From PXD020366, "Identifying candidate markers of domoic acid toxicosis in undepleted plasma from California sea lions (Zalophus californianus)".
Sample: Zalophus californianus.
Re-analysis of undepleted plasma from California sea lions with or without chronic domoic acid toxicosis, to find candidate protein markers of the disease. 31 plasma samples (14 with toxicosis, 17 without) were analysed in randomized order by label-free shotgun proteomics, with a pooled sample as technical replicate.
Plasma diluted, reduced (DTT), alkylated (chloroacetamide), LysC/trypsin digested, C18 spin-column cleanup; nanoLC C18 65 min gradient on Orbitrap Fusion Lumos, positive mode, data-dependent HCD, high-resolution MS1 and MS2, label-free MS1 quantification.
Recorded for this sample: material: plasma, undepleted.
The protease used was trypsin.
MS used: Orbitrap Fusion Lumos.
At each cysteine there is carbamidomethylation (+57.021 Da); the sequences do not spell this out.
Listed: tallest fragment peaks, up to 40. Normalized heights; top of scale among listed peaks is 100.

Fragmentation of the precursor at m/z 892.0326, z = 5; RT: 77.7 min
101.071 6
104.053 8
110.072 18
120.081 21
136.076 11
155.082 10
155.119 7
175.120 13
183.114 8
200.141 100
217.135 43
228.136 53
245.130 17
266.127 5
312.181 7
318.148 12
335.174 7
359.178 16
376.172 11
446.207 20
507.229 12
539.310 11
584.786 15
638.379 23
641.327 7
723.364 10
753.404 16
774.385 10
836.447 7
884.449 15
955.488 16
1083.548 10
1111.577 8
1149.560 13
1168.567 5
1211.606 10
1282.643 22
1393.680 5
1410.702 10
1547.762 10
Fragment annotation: y1 +R 175.120, y2 +H 312.181, y4 +NL 539.310, y5 +V 638.379, y6 +D 753.404, y7 +M 884.449, y8 +A 955.488, y9 +Q 1083.548, y10 +Q 1211.606, y11 +A 1282.643, y12 +Q 1410.702, y13 +H 1547.762, y13^2 774.385, y19^2 1149.560, b2 +NI 228.136, b3 +M 359.178, y12-NH3 1393.680, a2 200.141, int(PG) 155.082, int(PF-CO) 217.135, int(PF) 245.130, int(HQ) 266.127, int(PGY) 318.148, int(MPF) 376.172, int(PGYQ) 446.207, int(PFFD) 507.229, int(PLNFHN) 723.364, imm(Q) 101.071, imm(M) 104.053, imm(H) 110.072, imm(F) 120.081, imm(Y) 136.076
ID: NIMPFPGYQPLNFHNIFQPFFDMIHQAQQAMDVNLHR [fairly high, 90%]
Formula: C205H295N55O52S3; Precursor mass error: -0.6 ppm; Protein's organism: Zalophus californianus; Neutral mass: 4455.127 Da; Order not fixed by the main ion series: N1-I2, P4-Q18, P19-I24, N34-L35